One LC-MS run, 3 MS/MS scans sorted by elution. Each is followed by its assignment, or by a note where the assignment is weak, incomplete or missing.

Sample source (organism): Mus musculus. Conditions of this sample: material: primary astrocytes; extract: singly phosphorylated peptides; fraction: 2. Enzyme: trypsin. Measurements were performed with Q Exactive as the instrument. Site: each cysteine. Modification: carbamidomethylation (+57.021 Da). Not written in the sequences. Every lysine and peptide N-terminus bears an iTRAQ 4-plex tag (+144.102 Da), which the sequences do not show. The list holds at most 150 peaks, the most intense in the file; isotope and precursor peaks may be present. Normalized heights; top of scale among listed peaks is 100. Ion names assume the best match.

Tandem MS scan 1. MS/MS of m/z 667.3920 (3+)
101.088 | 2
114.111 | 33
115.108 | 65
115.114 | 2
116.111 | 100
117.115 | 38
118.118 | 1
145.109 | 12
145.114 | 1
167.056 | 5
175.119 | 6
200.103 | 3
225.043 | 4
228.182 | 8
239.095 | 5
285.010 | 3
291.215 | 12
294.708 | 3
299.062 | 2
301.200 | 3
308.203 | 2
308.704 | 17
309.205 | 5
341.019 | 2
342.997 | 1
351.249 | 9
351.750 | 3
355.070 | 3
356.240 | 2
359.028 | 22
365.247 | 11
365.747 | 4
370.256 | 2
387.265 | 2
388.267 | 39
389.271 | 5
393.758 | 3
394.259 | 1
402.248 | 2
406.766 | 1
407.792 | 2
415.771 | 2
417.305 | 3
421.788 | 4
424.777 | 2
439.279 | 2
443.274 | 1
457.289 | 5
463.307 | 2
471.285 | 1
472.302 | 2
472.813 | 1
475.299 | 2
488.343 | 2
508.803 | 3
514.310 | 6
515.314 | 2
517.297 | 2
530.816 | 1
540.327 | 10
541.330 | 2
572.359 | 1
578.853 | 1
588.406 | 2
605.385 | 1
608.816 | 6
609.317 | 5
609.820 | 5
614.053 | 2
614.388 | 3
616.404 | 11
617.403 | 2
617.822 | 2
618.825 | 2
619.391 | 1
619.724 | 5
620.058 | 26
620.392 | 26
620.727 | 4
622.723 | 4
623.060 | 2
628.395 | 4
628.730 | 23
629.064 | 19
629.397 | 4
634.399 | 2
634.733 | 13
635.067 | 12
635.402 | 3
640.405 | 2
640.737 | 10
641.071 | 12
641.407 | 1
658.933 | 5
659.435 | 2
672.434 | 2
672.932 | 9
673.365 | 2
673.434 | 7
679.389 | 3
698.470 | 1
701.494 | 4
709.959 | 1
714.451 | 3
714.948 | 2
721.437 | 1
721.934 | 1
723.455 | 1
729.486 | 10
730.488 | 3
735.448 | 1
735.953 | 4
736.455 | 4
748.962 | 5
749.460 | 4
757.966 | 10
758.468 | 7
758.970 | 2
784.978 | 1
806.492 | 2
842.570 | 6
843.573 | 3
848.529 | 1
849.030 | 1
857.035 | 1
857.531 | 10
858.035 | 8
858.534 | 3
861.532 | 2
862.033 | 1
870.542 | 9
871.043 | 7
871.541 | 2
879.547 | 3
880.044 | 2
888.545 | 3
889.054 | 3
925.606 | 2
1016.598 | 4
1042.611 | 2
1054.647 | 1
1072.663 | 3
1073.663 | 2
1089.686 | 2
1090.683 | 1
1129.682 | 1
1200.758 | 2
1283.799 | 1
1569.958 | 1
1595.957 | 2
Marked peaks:
mz,ion
291.215,y1 +K
388.267,y2 +P
475.299,y3 +S
417.305,b1 +K
488.343,b2 +A
616.404,b3 +Q
308.704,b3++
729.486,b4 +I
365.247,b4++
842.570,b5 +I
421.788,b5++
1072.663,b7 +TE
672.932,b8++ +K
370.256,y2-H2O
457.289,y3-H2O
415.771,y5-H3PO4++
530.816,y7-H3PO4++
356.240,b4-H2O++
925.606,b6-H2O
463.307,b6-H2O++
1054.647,b7-H2O
714.451,b9-H3PO4++
757.966,b10-H3PO4++
806.492,b11-H3PO4++
588.406,a3
701.494,a4
634.733,parent-H3PO4+++
145.109,cleaved tag
114.111,reporter
115.108,reporter
115.114,reporter
116.111,reporter
117.115,reporter
118.118,reporter iso1
309.205,b3++ iso1
365.747,b4++ iso1
389.271,y2 iso1
617.403,b3 iso1
635.067,parent-H3PO4+++ iso1
635.402,parent-H3PO4+++ iso2
673.434,b8++ iso1
714.948,b9-H3PO4++ iso1
730.488,b4 iso1
758.468,b10-H3PO4++ iso1
758.970,b10-H3PO4++ iso2
843.573,b5 iso1
1073.663,b7 iso1
Top candidate: KAQIITEKT[Phospho]SPK
Estimated confidence: low, 55%
Other possibilities: KAQIITEKTS[Phospho]PK (very low, 30%); KAQIIT[Phospho]EKTSPK (very low, 10%)

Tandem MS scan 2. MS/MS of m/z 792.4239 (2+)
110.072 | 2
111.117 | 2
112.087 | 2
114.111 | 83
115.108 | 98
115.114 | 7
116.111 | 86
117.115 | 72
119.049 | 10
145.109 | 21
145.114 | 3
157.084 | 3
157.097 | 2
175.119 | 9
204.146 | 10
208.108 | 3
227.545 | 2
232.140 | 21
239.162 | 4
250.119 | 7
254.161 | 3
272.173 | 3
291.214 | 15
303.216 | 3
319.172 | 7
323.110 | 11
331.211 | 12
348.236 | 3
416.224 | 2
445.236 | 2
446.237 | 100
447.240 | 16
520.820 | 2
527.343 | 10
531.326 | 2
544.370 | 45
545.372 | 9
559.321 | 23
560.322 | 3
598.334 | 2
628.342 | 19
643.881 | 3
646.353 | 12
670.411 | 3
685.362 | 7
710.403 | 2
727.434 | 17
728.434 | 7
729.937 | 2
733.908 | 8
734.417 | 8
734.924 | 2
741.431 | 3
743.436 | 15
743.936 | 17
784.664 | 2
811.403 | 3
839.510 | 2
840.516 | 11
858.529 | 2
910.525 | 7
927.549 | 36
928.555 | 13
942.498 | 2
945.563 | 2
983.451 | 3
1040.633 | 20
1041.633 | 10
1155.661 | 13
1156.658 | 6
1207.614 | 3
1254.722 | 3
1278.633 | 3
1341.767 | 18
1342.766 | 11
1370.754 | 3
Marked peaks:
mz,ion
291.214,y1 +K
544.370,y3 +PR
232.140,b1 +S
331.211,b2 +V
446.237,b3 +D
559.321,b4 +I
646.353,b5 +S
527.343,y3-NH3
670.411,y5-H3PO4
727.434,y6-H3PO4
840.516,y7-H3PO4
927.549,y8-H3PO4
1040.633,y9-H3PO4
520.820,y9-H3PO4++
1155.661,y10-H3PO4
1254.722,y11-H3PO4
628.342,b5-H2O
741.431,b6-H2O
942.498,b9-H3PO4
598.334,b11-H3PO4++
204.146,a1
303.216,a2
531.326,a4
743.436,parent-H3PO4++
254.161,int(PR)
112.087,imm(R-NH3)
145.109,cleaved tag
114.111,reporter
115.108,reporter
115.114,reporter
116.111,reporter
117.115,reporter
447.240,b3 iso1
545.372,y3 iso1
560.322,b4 iso1
728.434,y6-H3PO4 iso1
743.936,parent-H3PO4++ iso1
928.555,y8-H3PO4 iso1
1041.633,y9-H3PO4 iso1
1156.658,y10-H3PO4 iso1
Top candidate: SVDISLGGS[Phospho]PRK
Estimated confidence: very high, 99%
Other possibilities: -
Cleavages seen: 7 of 11

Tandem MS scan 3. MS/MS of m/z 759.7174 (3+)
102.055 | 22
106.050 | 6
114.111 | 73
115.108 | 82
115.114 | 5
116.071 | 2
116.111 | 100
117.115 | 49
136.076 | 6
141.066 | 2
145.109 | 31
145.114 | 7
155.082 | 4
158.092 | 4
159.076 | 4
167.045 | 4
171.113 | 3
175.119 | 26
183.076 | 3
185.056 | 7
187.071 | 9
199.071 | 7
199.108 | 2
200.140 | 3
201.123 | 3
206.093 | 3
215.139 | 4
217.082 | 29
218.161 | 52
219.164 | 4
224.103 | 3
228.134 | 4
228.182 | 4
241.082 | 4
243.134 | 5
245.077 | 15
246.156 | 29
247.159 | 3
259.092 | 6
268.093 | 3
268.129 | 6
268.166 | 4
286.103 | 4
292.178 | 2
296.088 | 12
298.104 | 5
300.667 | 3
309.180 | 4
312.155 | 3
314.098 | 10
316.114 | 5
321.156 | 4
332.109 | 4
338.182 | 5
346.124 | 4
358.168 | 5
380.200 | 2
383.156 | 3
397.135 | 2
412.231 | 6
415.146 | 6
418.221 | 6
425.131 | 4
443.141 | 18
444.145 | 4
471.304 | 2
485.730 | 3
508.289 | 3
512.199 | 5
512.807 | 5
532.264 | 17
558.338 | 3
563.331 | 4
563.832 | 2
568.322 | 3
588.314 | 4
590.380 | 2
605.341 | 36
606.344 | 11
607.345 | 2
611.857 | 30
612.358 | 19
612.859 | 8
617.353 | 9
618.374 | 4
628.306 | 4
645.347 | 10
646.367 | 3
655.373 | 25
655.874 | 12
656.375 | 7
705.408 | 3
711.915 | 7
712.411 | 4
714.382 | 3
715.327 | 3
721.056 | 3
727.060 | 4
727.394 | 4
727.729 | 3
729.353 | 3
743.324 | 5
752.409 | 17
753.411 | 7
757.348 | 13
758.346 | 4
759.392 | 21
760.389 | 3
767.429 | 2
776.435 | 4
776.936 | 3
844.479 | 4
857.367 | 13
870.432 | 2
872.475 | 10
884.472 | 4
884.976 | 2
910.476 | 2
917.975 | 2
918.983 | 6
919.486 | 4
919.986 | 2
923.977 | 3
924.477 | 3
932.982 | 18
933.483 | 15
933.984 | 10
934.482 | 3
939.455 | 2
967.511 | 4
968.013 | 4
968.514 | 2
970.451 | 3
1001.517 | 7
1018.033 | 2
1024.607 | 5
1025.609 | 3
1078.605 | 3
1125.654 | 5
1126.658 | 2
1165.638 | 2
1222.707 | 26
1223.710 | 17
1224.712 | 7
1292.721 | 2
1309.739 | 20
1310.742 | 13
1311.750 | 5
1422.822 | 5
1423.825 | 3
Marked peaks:
mz,ion
175.119,y1 +R
338.182,y2 +Y
508.289,y4 +GL
605.341,y5 +P
752.409,y6 +F
1024.607,y7 +K
512.807,y7++
1125.654,y8 +T
563.331,y8++
1222.707,y9 +P
611.857,y9++
1309.739,y10 +S
655.373,y10++
1422.822,y11 +I
711.915,y11++
776.435,y12++ +E
884.472,y14++ +SE
246.156,b1 +T
158.092,y1-NH3
321.156,y2-NH3
588.314,y5-NH3
1292.721,y10-NH3
646.367,y10-H2O++
767.429,y12-H2O++
918.983,y15-H3PO4++
967.511,y16-H3PO4++
412.231,b3-H3PO4
628.306,b5-H3PO4
757.348,b6-H3PO4
870.432,b7-H3PO4
714.382,b11-H3PO4++
218.161,a1
727.060,parent-H3PO4+++
155.082,int(PG)
171.113,int(GL)
199.071,int(SE-H2O)
199.108,int(PT)
201.123,int(IS)
215.139,int(EI-CO)
217.082,int(SE)
241.082,int(EE-H2O)
243.134,int(EI)
259.092,int(EE)
268.166,int(PGL)
346.124,int(SEE)
471.304,int(PTK)
558.338,int(SPTK)
618.374,int(PTKF)
102.055,imm(E)
136.076,imm(Y)
145.109,cleaved tag
114.111,reporter
115.108,reporter
115.114,reporter
116.111,reporter
117.115,reporter
219.164,a1 iso1
247.159,b1 iso1
563.832,y8++ iso1
606.344,y5 iso1
607.345,y5 iso2
612.358,y9++ iso1
612.859,y9++ iso2
655.874,y10++ iso1
656.375,y10++ iso2
712.411,y11++ iso1
727.394,parent-H3PO4+++ iso1
727.729,parent-H3PO4+++ iso2
753.411,y6 iso1
758.346,b6-H3PO4 iso1
776.936,y12++ iso1
884.976,y14++ iso1
919.486,y15-H3PO4++ iso1
919.986,y15-H3PO4++ iso2
968.013,y16-H3PO4++ iso1
968.514,y16-H3PO4++ iso2
1025.609,y7 iso1
1126.658,y8 iso1
1223.710,y9 iso1
1224.712,y9 iso2
1310.742,y10 iso1
1311.750,y10 iso2
1423.825,y11 iso1
Top candidate: TPS[Phospho]SEEISPTKFPGLYR
Estimated confidence: high, 85%
Other possibilities: TPSS[Phospho]EEISPTKFPGLYR (very low, 15%)
Cleavages seen: 13 of 16